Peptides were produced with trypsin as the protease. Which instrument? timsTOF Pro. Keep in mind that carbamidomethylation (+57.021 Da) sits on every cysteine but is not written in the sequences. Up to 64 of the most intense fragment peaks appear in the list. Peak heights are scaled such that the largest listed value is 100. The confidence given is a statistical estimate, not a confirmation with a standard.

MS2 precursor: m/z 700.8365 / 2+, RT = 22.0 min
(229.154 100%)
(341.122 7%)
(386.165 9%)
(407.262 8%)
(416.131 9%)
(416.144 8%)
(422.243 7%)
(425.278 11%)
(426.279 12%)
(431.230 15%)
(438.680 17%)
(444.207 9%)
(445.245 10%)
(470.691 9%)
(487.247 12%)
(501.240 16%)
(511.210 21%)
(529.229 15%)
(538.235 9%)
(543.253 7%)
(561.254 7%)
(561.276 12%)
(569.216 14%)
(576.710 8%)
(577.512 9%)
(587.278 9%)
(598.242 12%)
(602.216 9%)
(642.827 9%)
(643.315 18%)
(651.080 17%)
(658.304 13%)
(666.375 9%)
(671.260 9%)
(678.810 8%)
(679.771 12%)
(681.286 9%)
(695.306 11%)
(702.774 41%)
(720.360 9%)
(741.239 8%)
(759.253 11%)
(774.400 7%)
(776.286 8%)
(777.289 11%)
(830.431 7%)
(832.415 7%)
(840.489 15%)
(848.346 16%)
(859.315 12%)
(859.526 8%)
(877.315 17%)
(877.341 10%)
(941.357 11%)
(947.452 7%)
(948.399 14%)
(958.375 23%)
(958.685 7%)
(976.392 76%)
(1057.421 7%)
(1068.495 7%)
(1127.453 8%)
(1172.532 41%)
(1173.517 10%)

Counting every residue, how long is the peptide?
The peptide is 13 residues long.

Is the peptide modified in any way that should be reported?
No modifications to list.

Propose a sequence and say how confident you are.
  EGNDLSCTVPVPL [0.99]

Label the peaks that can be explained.
y_2 = 229.15 | b_4 = 416.14 | y_4 = 425.28 | b_5 = 529.23 | b_7 = 776.29 | b_8 = 877.34 | b_11 = 1172.53

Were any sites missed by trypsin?
No site was missed.